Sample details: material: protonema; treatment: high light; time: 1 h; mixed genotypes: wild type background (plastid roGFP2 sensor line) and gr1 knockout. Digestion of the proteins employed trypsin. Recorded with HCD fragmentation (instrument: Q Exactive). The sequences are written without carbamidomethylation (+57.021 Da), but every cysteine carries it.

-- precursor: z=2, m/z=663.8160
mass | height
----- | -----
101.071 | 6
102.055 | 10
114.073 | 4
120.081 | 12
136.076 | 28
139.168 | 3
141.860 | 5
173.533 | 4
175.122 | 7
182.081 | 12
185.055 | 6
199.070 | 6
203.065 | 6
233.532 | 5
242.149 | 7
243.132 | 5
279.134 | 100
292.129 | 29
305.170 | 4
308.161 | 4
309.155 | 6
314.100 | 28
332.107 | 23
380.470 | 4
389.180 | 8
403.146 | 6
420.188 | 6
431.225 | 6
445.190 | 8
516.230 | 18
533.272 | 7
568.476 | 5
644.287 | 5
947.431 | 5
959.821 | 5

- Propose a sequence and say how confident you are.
  DSEIAIGAYQPY
How sure: near certain, 99%
Other possibilities: n/a

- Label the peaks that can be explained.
  101.07 = imm Q, 102.06 = imm E, 136.08 = imm Y, 182.08 = y1, 185.06 = b2-H2O, 203.07 = b2, 242.15 = int. AIG, 243.13 = int. EI, 279.13 = y2, 292.13 = int. YQ, 314.10 = b3-H2O, 332.11 = b3, 389.18 = y3-H2O, 420.19 = int. GAYQ, 445.19 = b4, 516.23 = b5

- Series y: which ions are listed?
  y1 and y2.

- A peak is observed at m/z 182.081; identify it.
  The ion observed at m/z 182.081 is y1. It represents the last residue (Y), charge 1+.

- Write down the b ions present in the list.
  b2, b3, b4 and b5.